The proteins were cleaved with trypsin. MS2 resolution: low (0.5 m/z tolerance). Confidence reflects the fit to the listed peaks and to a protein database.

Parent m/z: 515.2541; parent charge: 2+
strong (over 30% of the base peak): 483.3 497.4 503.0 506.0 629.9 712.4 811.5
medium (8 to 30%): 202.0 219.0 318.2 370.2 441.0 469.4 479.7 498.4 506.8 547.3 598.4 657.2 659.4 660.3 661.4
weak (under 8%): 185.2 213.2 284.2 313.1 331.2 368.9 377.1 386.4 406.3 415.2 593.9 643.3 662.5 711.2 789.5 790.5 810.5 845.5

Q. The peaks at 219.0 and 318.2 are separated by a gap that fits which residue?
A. The gap is 99.2, which matches valine (V), residue mass 99.1.

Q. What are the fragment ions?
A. y(1) (185.2) | y(2) (313.1) | y(3) (370.2) | y(4) (483.3) | y(5) (598.4) | y(6) (712.4) | y(7) (811.5) | y(7)^2 (406.3) | y(8)^2 (479.7) | b(2) (219.0) | b(3) (318.2) | b(5) (547.3) | b(6) (660.3) | b(8) (845.5) | b(4)-NH3 (415.2) | b(6)-NH3 (643.3) | precursor-H2O^2 (506.0)

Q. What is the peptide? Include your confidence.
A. AM[Oxidation]VNDLGQR[Label:13C(6)15N(4)] (prob. 99%)